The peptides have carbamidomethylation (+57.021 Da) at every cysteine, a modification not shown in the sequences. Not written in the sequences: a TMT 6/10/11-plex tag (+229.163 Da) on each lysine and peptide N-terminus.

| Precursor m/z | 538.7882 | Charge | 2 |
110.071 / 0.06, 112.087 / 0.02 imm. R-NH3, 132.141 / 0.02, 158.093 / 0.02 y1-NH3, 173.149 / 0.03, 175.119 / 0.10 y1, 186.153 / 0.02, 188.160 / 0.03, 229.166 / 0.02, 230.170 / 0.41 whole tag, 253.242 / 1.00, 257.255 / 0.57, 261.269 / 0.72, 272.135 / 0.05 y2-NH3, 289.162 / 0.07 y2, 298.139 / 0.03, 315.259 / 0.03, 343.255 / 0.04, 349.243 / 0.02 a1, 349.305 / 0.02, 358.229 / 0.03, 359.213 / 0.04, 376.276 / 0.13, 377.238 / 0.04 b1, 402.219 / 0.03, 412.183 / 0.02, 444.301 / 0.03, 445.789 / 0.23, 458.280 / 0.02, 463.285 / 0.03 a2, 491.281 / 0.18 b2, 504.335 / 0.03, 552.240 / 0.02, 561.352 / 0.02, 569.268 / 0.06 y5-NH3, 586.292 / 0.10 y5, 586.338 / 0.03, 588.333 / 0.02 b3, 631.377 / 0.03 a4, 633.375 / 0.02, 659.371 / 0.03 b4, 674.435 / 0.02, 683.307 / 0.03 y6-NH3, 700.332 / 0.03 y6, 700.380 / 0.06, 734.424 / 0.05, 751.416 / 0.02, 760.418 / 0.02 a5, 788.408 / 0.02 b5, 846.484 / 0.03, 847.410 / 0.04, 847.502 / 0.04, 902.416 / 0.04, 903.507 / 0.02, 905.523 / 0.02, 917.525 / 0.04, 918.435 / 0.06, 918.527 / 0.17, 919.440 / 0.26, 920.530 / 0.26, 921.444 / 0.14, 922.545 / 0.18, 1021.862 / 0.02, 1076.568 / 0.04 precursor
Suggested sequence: FNPAENR [highly likely, 90%]
Elemental formula: C44[13C]4H74N13[15N]O14; Error: +0.5 ppm; Intensity explained: 22%; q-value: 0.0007; Protein match: Cholesterol 24-hydroxylase (MGAL_10B055708, A0A8B6GZJ7); Taxon: Mytilus galloprovincialis; Measured neutral mass: 1075.562 Da; Stretches of unproven order: none

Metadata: The sample material stems from Mytilus galloprovincialis. Sample conditions: run type: fraction series; material: gills; mixed conditions: control, solvent control (acetone) and TDCPP 10 µg/L at 7 and 28 days; extract: high pH reversed-phase peptide fraction; fraction: fraction 4. The enzyme used for digestion was trypsin. Acquisition instrument: LTQ Orbitrap Elite.